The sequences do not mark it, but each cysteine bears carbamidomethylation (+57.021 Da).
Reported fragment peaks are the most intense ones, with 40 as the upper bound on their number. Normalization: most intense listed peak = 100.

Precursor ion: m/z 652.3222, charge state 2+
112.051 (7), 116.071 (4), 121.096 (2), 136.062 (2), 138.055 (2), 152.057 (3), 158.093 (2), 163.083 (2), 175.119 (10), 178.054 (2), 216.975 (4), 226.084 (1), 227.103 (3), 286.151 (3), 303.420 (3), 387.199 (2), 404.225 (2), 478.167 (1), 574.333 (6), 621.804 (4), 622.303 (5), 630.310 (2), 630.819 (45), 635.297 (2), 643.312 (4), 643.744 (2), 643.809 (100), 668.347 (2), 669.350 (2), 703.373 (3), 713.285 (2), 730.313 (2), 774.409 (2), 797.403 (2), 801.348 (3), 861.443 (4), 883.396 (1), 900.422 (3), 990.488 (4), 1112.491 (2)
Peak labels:
- parent-17(2+), 643.809
- y1, 175.119
- y5, 574.333
- y8, 861.443
- y9, 990.488
- parent-18(2+), 643.312
- b7, 801.348
- b8, 900.422
- y6, 703.373
- y2-17, 286.151
- y1-17, 158.093
- y3, 404.225
- b6-17, 713.285
- y3-17, 387.199
- y7, 774.409
- b6, 730.313
- b10-17, 1112.491
- b8-17, 883.396
Possible peptides:
* (carb)-NRESAEAVTQR (0.75)
Measured neutral mass: 1302.630 Da

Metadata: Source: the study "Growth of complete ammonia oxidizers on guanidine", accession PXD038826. The biological material was derived from Candidatus Nitrospira inopinata. The protease here was trypsin. Fragmentation: HCD; instrument: Q Exactive HF.